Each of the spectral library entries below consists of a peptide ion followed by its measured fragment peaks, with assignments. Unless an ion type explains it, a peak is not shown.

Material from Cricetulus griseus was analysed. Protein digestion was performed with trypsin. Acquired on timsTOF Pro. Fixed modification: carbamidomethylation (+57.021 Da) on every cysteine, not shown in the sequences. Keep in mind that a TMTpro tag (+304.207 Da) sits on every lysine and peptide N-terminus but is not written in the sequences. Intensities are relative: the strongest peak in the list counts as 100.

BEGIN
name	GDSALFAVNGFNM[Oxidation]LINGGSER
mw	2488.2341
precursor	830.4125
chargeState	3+
120.082, 100 <Imm-F>
175.120, 10 <y_1+>
391.201, 3 <y_3+>
505.240, 4 <y_5+>
564.295, 4 <b_3+>
619.269, 4 <y_6+>
635.335, 25 <b_4+>
732.361, 15 <y_7+>
748.415, 50 <b_5+>
845.446, 16 <y_8+>
895.487, 10 <b_6+>
1106.522, 3 <y_10+>
1236.637, 3 <b_10+>
END
Est. probability: 99%